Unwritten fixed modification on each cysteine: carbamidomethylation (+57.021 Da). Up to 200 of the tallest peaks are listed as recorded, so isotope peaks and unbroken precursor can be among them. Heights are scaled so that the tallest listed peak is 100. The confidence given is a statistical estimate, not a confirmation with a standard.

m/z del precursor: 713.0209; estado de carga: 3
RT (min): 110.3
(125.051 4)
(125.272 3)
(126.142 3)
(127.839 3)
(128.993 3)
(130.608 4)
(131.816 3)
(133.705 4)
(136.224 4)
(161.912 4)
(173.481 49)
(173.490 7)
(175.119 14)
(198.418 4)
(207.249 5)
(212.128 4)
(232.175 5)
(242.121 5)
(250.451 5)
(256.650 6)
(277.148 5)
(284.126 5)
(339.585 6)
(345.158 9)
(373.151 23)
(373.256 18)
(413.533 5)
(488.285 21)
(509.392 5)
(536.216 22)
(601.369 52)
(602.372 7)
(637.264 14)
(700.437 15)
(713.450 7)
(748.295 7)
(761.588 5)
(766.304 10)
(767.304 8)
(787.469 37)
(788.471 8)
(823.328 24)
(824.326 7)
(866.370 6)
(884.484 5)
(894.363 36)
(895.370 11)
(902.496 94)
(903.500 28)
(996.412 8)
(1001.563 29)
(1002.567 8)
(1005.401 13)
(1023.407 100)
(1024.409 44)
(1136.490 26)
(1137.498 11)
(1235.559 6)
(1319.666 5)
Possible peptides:
  AFVNSGARVVICDKDESGGR, 60%
Fragment matches: 175.119 = y1, 1023.407 = y9, 1136.490 = y10, 1235.559 = y11, 902.496 = b9, 1001.563 = b10, 1005.401 = y9-18, 884.484 = b9-18, 903.500 = b9+i, 1002.567 = b10+i, 1024.409 = y9+i, 1137.498 = y10+i

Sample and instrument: Species of origin: Homo sapiens. Sample details: strain: HEK293 (PKR suppressed); material: cells; time: 48 h after transfection; extract: GFP-Trap pull-down, tryptic digest. Proteins were cut into peptides with trypsin. Data were collected on Orbitrap Fusion.